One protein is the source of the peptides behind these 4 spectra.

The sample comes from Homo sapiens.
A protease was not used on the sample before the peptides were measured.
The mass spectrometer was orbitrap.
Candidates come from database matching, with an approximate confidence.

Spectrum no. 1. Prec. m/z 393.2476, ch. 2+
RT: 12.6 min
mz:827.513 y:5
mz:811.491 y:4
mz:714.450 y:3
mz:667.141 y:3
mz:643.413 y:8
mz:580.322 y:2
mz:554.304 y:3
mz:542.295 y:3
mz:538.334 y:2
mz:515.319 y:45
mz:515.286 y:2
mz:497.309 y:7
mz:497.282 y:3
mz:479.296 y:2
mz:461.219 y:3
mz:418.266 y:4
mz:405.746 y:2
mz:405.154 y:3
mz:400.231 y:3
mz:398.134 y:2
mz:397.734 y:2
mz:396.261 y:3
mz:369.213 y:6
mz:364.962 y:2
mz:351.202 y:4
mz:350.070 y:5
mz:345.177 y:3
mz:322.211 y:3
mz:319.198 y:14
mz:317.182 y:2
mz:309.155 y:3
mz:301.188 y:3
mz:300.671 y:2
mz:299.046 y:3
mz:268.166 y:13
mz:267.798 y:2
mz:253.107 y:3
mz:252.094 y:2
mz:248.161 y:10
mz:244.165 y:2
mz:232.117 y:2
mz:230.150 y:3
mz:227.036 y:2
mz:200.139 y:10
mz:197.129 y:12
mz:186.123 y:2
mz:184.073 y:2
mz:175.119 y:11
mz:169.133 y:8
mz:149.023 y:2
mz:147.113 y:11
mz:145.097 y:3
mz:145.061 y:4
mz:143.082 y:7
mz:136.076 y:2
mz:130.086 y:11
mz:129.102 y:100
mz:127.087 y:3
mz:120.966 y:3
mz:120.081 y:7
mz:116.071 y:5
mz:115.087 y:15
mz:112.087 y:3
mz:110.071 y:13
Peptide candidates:
1. AAKPVATK (firm, 99%)
Peak annotations: 147.113: y1 | 248.161: y2 | 319.198: y3 | 418.266: y4 | 515.319: y5 | 643.413: y6 | 322.211: y6(2+) | 714.450: y7 | 143.082: b2 | 538.334: b6 | 129.102: y1-18 | 130.086: y1-17 | 230.150: y2-18 | 301.188: y3-18 | 497.309: y5-18 | 351.202: b4-17 | 115.087: a2 | 268.166: int PVA | 369.213: int PVAT | 396.261: int AKPV

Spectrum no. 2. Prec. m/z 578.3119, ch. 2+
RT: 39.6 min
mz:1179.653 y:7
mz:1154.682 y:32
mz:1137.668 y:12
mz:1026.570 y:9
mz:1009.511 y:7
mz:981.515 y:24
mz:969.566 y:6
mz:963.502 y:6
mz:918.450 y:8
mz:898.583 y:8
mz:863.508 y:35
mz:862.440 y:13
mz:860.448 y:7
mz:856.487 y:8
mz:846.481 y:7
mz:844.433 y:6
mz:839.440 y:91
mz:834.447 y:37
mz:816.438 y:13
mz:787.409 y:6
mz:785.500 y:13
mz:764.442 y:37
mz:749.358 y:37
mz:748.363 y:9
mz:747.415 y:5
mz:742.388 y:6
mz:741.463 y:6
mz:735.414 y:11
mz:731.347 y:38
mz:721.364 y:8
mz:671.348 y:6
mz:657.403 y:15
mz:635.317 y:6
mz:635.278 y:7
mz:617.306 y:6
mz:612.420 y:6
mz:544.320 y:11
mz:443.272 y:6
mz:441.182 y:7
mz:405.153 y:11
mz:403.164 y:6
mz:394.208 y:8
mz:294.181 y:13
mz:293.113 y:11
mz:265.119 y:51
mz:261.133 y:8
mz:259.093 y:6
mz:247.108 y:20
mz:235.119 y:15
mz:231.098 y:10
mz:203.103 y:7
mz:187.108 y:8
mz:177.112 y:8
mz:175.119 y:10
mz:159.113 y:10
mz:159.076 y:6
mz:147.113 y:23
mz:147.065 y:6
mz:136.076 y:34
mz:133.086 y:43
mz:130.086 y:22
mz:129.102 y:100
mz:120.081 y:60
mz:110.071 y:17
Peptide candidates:
1. EYVSRNIFK (firm, 99%)
Peak annotations: 147.113: y1 | 294.181: y2 | 764.442: y6 | 863.508: y7 | 1026.570: y8 | 293.113: b2 | 635.317: b5 | 749.358: b6 | 862.440: b7 | 1009.511: b8 | 129.102: y1-18 | 130.086: y1-17 | 747.415: y6-17 | 846.481: y7-17 | 617.306: b5-18 | 731.347: b6-18 | 844.433: b7-18 | 265.119: a2 | 721.364: a6 | 834.447: a7 | 981.515: a8 | 120.081: imm(F) | 136.076: imm(Y)

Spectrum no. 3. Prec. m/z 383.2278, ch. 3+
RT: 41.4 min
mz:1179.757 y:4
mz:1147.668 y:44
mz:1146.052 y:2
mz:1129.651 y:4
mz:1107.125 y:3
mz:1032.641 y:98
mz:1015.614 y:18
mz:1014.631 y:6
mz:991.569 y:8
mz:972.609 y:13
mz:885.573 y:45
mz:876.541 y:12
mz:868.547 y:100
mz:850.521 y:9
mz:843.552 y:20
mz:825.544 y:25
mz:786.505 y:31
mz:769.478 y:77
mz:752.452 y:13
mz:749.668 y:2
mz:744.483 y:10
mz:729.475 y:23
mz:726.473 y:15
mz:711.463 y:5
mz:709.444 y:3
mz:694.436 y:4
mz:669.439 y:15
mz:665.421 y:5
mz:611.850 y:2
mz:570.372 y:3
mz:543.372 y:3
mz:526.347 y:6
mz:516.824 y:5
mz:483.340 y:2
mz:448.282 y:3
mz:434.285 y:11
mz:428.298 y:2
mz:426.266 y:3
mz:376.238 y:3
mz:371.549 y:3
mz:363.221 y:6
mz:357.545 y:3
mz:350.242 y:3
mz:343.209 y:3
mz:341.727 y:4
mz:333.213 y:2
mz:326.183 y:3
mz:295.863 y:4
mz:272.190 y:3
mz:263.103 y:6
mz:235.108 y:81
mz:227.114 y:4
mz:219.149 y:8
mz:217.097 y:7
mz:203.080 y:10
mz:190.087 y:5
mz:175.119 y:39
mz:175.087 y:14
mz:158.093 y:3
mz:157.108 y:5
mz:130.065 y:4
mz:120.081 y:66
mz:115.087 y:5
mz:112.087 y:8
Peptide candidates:
1. DFVSRIVRR (firm, 99%)
Peak annotations: 175.119: y1 | 543.372: y4 | 272.190: y4(2+) | 350.242: y5(2+) | 786.505: y6 | 885.573: y7 | 295.863: y7(3+) | 1032.641: y8 | 516.824: y8(2+) | 263.103: b2 | 157.108: y1-18 | 158.093: y1-17 | 526.347: y4-17 | 341.727: y5-17(2+) | 769.478: y6-17 | 868.547: y7-17 | 434.285: y7-18(2+) | 1014.631: y8-18 | 1015.614: y8-17 | 235.108: a2 | 1147.668: p | 343.209: int VSR | 112.087: imm(R-17) | 120.081: imm(F)

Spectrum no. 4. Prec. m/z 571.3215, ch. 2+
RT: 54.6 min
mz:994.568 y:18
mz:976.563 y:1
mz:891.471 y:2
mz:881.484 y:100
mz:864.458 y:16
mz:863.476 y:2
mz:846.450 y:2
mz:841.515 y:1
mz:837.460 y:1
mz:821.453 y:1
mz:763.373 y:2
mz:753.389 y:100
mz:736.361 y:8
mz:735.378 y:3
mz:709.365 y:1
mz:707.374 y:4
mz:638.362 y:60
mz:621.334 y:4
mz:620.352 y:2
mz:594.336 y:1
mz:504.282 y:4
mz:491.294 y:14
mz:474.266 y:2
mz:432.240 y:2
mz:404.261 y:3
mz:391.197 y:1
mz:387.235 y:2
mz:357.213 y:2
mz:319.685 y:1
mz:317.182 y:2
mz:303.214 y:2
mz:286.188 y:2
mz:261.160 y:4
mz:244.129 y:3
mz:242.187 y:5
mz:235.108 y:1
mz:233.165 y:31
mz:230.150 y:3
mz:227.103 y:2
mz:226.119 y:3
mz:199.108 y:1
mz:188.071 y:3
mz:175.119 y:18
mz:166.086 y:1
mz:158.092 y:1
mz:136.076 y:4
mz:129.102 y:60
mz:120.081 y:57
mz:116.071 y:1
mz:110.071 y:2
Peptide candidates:
1. FLKDFSTKR (firm, 99%)
Peak annotations: 175.119: y1 | 303.214: y2 | 404.261: y3 | 491.294: y4 | 638.362: y5 | 319.685: y5(2+) | 753.389: y6 | 881.484: y7 | 994.568: y8 | 261.160: b2 | 504.282: b4 | 158.092: y1-17 | 286.188: y2-17 | 387.235: y3-17 | 474.266: y4-17 | 620.352: y5-18 | 621.334: y5-17 | 735.378: y6-18 | 736.361: y6-17 | 863.476: y7-18 | 864.458: y7-17 | 432.240: y7-18(2+) | 976.563: y8-18 | 244.129: b4-17(2+) | 233.165: a2 | 230.150: int TK | 235.108: int FS | 242.187: int LK | 317.182: int STK | 357.213: int LKD | 391.197: int KDF | 120.081: imm(F)

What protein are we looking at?
Collagen alpha-3(VI) chain (COL6A3, P12111).